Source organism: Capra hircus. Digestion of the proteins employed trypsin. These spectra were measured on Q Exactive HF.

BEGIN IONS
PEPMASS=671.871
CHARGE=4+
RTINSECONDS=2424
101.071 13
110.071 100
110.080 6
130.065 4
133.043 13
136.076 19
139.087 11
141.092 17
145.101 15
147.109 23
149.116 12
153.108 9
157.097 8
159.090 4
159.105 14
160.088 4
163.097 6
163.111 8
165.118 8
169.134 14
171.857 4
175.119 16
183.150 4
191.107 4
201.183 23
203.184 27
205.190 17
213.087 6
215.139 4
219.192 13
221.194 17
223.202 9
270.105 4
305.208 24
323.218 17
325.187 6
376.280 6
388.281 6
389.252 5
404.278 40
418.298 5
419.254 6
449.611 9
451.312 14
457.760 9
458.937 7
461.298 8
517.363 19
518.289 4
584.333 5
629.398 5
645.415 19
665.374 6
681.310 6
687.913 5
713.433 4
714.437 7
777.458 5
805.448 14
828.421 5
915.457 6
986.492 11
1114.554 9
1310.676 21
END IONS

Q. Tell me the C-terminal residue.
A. Arginine, symbol R.

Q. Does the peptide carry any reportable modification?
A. Yes. Mods: an iTRAQ 8-plex tag on the N-terminus, carbamidomethylation on C4 and an iTRAQ 8-plex tag on K6.

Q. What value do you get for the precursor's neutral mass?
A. Subtract 1.00728 from the m/z and multiply the result by 4: 2683.455 Da.

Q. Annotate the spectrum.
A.
| m/z | ion |
|---|---|
| 101.071 | immonium Q |
| 110.071 | immonium H |
| 133.043 | immonium C(cam) |
| 136.076 | immonium Y |
| 175.119 | y1 |
| 215.139 | int. TL |
| 325.187 | int. PVQ |
| 376.280 | a1 |
| 389.252 | y3 |
| 404.278 | b1 |
| 458.937 | b6(3+) |
| 517.363 | b2 |
| 518.289 | y4 |
| 645.415 | b3 |
| 665.374 | y5 |
| 687.913 | b6(2+) |
| 777.458 | b8-NH3(2+) |
| 805.448 | b4 |
| 828.421 | y6 |
| 915.457 | y7 |
| 986.492 | y8 |
| 1114.554 | y9 |
| 1310.676 | y11 |

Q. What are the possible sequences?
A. (itraq8)-VLQC(cam)HK(itraq8)PVQASYFETLR [0.99]

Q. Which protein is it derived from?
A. diphosphoinositol-polyphosphate diphosphatase (NUDT3, A0A452FWM0), residues 128 to 144; it is shared, with other genes numbering 1.

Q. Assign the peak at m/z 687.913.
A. The ion b6(2+) accounts for m/z 687.913: the first 6 residues (VLQCHK), charge 2+.